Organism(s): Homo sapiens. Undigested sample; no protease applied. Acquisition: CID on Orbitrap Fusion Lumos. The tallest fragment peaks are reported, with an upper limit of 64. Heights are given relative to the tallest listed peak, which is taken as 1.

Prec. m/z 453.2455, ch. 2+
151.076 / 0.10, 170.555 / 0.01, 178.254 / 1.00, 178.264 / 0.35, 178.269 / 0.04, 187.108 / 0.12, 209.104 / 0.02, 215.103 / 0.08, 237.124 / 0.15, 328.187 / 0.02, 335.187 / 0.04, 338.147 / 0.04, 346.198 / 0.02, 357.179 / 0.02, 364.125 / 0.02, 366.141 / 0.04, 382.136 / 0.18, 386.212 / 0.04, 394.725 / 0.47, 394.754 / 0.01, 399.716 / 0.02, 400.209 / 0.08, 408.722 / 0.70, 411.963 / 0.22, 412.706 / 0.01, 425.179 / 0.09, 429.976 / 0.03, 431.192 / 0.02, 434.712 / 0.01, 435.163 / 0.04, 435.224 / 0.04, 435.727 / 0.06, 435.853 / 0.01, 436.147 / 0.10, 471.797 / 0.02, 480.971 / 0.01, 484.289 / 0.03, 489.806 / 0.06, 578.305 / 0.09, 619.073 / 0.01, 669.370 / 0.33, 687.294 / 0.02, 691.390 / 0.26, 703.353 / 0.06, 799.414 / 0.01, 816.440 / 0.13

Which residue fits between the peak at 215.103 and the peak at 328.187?
Peak-to-peak difference 113.084; matches leucine or isoleucine (L/I), residue mass 113.084.

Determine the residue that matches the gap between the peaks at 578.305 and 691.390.
The match is leucine or isoleucine (L/I): gap 113.085, residue mass 113.084.

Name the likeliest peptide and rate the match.
DVIRNAFA
How sure: confident

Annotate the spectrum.
408.722: b7^2+
669.370: b6
691.390: y6
237.124: y2
816.440: b7
187.108: a2
578.305: y5
215.103: b2
400.209: b7-17^2+
335.187: b6^2+
484.289: b4
399.716: b7-18^2+
328.187: b3
346.198: y6^2+
799.414: b7-17